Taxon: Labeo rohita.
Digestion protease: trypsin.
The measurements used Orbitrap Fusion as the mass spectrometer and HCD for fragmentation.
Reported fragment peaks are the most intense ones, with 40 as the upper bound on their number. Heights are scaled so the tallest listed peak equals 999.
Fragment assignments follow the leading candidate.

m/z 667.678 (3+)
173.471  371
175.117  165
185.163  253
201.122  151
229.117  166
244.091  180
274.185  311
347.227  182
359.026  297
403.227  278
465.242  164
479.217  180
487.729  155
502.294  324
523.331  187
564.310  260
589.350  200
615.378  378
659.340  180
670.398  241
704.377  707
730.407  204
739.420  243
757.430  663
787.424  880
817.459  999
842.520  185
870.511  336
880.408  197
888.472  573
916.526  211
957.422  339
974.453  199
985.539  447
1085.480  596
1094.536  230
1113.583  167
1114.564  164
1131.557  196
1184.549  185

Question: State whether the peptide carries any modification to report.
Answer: The answer is no.

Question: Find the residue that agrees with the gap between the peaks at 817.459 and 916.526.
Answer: Difference 99.067, in line with valine (V) (residue mass 99.068).

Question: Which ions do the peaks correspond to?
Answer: [(347.23, "y3"), (589.35, "y5"), (704.38, "y6"), (817.46, "y7"), (916.53, "y8"), (465.24, "b4"), (564.31, "b5"), (957.42, "b8"), (479.22, "b8^2"), (1085.48, "b9"), (1184.55, "b10"), (185.16, "a2")]

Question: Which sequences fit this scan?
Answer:
1) LVDHVYDDQVIDELTVK, probability 0.99
Probably mixed in: LGRPVFSIDQTGDLVEVR [z=3] - y1 175.12, y2 274.19, y3 403.23, y4 502.29, b5 523.33, y5 615.38, b6 670.40, y6 730.41, b7 757.43, y7 787.42, b8 870.51, y8 888.47, b9 985.54, y10 1131.56